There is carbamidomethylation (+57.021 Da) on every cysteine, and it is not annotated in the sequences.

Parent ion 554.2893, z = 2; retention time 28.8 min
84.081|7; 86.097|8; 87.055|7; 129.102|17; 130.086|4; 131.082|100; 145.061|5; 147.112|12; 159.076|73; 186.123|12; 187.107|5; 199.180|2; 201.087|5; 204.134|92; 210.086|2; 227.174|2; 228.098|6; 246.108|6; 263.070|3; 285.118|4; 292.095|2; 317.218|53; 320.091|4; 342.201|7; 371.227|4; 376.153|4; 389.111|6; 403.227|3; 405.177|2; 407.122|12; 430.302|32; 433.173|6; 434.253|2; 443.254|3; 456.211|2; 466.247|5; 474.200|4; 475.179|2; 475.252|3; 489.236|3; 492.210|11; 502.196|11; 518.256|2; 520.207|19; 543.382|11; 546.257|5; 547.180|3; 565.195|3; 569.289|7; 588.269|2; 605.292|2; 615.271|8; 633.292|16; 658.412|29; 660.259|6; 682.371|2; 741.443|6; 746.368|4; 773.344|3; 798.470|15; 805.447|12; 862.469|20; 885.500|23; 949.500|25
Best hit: SASGM(ox)DIIIGK
Posterior probability: 99%
Modifications: oxidation on M5 | Calculated monoisotopic mass: 1106.5642 Da | Share of listed intensity explained: 84% | Bonds covered: 9 of 10 | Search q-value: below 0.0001 | Protein's organism: Sordaria macrospora | Neutral mass: 1106.564 Da | Order not shown by the fragments: S1-A2
Assignments: imm K-NH3 at 84.081, imm L/I at 86.097, y1-H2O at 129.102, y1-NH3 at 130.086, a2 at 131.082, internal-SG at 145.061, y1 at 147.112, b2 at 159.076, y2-H2O at 186.123, y2-NH3 at 187.107, internal-II-CO at 199.180, y2 at 204.134, internal-II at 227.174, b3-H2O at 228.098, b3 at 246.108, internal-M(ox)D at 263.070, b4-H2O at 285.118, internal-SGM(ox) at 292.095, y3 at 317.218, internal-GM(ox)D at 320.091, internal-DII at 342.201, y7-CH4SO++ at 371.227, internal-M(ox)DI at 376.153, y7++ at 403.227, internal-SGM(ox)D at 407.122, y4 at 430.302, internal-GM(ox)DI at 433.173, y9-CH4SO++ at 443.254, y9-H2O++ at 466.247, y9++ at 475.252, internal-M(ox)DII at 489.236, y5 at 543.382, b6-H2O at 547.180, b6 at 565.195, y6 at 658.412, b7-H2O at 660.259, b8-H2O at 773.344, y8-CH4SO at 798.470, y7 at 805.447, y8 at 862.469, y9-CH4SO at 885.500, y9 at 949.500

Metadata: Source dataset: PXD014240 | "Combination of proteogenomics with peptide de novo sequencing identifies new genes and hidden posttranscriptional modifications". The sample was obtained from Sordaria macrospora. Conditions of this sample: strain: R19027 (wild type); genotype: wild type; genome: PRJNA391581; material: mycelium; time: 7 days; medium: BMM liquid medium; method: trypsin digestion, pH 8. The protein sample was treated with trypsin for digestion.